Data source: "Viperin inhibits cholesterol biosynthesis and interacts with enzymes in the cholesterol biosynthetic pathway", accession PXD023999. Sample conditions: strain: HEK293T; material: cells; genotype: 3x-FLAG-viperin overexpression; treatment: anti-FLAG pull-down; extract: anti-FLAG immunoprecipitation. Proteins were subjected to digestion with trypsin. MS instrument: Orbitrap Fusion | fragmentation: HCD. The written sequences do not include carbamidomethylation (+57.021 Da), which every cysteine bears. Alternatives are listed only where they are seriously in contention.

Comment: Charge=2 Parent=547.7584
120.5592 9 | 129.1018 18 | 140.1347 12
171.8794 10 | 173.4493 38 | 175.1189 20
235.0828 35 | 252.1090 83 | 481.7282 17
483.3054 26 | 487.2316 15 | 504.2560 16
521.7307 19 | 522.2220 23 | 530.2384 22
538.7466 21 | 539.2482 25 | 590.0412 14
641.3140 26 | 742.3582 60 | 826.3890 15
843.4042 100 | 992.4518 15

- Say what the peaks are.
  y1 +R 175.1189; y4 +NQS 504.2560; y5 +H 641.3140; y6 +T 742.3582; y7 +T 843.4042; b2 +NH 252.1090; y4-NH3 487.2316; y7-NH3 826.3890; y8-H2O++ 481.7282; b2-NH3 235.0828; parent-H2O++ 538.7466; parent-NH3++ 539.2482

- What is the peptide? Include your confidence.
  NHTTHNQSR - high, 99%

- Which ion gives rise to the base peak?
  The ion y7 gives the peak at m/z 843.4042; it corresponds to the last 7 residues (TTHNQSR), charge 1+.

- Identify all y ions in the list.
  y1, y4, y5, y6 and y7.